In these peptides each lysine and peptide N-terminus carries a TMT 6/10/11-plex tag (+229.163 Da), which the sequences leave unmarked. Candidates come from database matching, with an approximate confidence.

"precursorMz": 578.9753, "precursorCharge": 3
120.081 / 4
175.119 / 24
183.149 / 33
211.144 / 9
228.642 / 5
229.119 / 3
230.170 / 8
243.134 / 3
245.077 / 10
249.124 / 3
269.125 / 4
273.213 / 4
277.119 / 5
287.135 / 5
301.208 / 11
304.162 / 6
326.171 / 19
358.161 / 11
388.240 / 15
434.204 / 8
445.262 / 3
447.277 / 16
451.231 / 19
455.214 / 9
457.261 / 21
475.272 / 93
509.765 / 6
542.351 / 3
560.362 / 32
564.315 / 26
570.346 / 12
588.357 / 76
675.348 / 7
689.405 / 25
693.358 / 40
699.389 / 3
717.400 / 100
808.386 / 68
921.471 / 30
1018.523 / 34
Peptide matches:
1. ASSLEPLDELFER, 99%
Calculated mass: 1733.9039 Da | Cleavages seen: 12 of 12 | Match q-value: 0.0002 | Measured neutral mass: 1733.904 Da
Peak annotations: 717.400 is b(5)+ | 475.272 is b(3)+ | 588.357 is b(4)+ | 808.386 is y(6)+ | 693.358 is y(5)+ | 1018.523 is y(8)+ | 183.149 is PL-CO internal | 560.362 is a(4)+ | 921.471 is y(7)+ | 564.315 is y(4)+ | 689.405 is a(5)+ | 175.119 is y(1)+ | 457.261 is b(3)-H2O+ | 451.231 is y(3)+ | 326.171 is PLD internal | 447.277 is a(3)+ | 388.240 is b(2)+ | 570.346 is b(4)-H2O+ | 358.161 is LDE internal | 301.208 is b(1)+ | 245.077 is DE internal | 455.214 is EPLD internal | 211.144 is PL internal | 434.204 is y(3)-NH3+ | 230.170 is tag ion | 675.348 is y(5)-H2O+ | 304.162 is y(2)+ | 509.765 is y(8)++ | 287.135 is y(2)-NH3+ | 277.119 is FE internal | 273.213 is a(1)+ | 120.081 is Imm-F | 699.389 is b(5)-H2O+ | 249.124 is FE-CO internal | 229.119 is LD internal | 243.134 is LE internal

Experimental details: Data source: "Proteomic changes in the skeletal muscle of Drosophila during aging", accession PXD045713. The biological source of the sample is Drosophila melanogaster. Sample details: run type: fraction series; strain: w1118; material: thorax (skeletal muscle), male; mixed conditions: age 1 week and 8 weeks; fraction: 11. The protein sample was treated with trypsin for digestion. Spectra were recorded on Orbitrap Fusion using HCD fragmentation.